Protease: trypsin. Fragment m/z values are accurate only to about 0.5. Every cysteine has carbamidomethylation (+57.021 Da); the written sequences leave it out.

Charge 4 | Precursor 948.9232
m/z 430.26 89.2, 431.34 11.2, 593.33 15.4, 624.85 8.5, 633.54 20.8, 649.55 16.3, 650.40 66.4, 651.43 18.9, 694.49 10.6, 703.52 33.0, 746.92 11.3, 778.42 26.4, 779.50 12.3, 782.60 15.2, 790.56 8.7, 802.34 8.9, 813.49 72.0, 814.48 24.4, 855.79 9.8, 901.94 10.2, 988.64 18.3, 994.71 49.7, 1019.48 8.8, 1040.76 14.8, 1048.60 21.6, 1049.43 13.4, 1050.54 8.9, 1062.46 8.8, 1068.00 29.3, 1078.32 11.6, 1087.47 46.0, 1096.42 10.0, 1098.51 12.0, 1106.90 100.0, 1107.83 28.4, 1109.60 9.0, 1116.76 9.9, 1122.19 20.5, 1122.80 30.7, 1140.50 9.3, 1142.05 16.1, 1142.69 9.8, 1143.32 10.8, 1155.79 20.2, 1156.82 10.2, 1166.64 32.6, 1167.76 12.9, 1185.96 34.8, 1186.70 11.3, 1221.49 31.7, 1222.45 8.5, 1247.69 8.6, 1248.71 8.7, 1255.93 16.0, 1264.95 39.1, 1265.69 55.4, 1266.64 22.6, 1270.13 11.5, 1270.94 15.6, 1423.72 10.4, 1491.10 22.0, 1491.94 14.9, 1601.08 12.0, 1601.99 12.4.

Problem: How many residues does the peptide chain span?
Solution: Number of residues: 35.

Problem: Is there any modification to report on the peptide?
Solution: No modifications to list.

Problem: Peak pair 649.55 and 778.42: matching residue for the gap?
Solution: The spacing comes out at 128.87. That corresponds to glutamate (E), residue mass 129.04.

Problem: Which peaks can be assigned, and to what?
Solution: 1106.90: y19^2, 430.26: y4, 813.49: y7, 650.40: y6, 1265.69: b12, 994.71: b9, 1264.95: y23^2, 1185.96: y21^2, 1166.64: b11, 1221.49: y22^2, 778.42: b7, 814.48: y7+i, 1266.64: b12+i, 1491.10: b28^2, 633.54: b12^2 or y6-NH3, 1155.79: y10, 651.43: y6+i, 649.55: b6, 1142.05: y20^2, 593.33: y5, 1040.76: y9, 1167.76: b11+i, 779.50: b7+i, 1601.08: b30^2, 1270.13: b24^2, 431.34: y4+i, 1423.72: b14, 1156.82: y10+i, 1096.42: b21^2, 1109.60: b10, 1247.69: b12-H2O

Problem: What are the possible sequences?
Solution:
- FVEDSAESEDGVSASAFDFTVSNFVDNLYGYPEGK (0.99)

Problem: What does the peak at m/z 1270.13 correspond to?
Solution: The signal at m/z 1270.13 corresponds to b24^2, namely the first 24 residues (FVEDSAESEDGVSASAFDFTVSNF), charge 2+.

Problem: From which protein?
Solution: Neuroligin-2 (Nlgn2, Q69ZK9, Mus musculus), residues 390 to 424; the same sequence is also encoded elsewhere (other genes: 1).

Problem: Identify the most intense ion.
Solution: m/z 1106.90 is y19^2: the last 19 residues (FDFTVSNFVDNLYGYPEGK), charge 2+.

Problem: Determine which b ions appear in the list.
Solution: b6, b7, b9, b10, b11, b12, b14, b21, b24, b28 and b30.